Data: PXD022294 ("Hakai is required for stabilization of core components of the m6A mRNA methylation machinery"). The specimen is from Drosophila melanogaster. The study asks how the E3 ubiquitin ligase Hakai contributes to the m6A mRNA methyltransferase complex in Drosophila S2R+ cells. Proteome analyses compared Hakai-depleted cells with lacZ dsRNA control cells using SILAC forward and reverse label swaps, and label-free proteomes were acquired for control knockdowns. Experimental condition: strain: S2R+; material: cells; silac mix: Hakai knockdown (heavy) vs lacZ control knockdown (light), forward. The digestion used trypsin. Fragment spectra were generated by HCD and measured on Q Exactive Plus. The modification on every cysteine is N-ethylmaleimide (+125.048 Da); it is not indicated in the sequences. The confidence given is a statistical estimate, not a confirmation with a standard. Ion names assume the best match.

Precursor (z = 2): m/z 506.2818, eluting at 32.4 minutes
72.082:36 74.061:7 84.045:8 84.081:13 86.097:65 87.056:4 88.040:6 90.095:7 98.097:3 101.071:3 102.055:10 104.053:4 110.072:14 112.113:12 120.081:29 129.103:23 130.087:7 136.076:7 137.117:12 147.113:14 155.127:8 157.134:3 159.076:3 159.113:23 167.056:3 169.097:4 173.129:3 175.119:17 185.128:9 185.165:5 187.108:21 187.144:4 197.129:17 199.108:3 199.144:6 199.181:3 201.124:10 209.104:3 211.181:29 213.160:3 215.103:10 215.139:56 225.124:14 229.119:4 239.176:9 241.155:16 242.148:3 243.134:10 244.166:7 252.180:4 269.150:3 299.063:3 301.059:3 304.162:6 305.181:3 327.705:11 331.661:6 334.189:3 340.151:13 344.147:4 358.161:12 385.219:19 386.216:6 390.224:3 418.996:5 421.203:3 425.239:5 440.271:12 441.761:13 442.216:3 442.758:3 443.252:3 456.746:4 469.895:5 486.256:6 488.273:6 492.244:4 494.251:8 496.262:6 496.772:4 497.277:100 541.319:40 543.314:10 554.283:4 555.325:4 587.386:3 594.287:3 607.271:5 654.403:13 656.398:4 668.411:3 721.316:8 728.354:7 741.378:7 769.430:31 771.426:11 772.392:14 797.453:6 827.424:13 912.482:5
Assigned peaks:
72.082  imm(V)
74.061  imm(T)
84.045  imm(E-H2O)
84.081  imm(K-NH3)
86.097  imm(L/I)
88.040  imm(D)
102.055  imm(E)
110.072  imm(H)
129.103  y1-H2O
130.087  y1-NH3
147.113  y1
187.108  a2
215.103  b2
305.181  y3
340.151  DEL-H2O internal
344.147  b3
358.161  DEL internal
390.224  y7-H2O++
456.746  y8++
497.277  parent-H2O++
555.325  y5
668.411  y6
797.453  y7
912.482  y8
Rank 1: VDELLHTGK, probability 90%
Mods: none
Chemical formula: C44H74N12O15
Monoisotopic mass: 1010.5397 Da
Error: +9.3 ppm
Explained intensity: 37%
Bonds covered: 6 of 8
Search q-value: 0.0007
Protein: Small ribosomal subunit protein mS39 (Ptcd3, A1Z9A8)
Position in protein: 404-412
Taxon: Drosophila melanogaster
Neutral mass: 1010.549 Da
Order taken from the database: L5-H6, T7-G8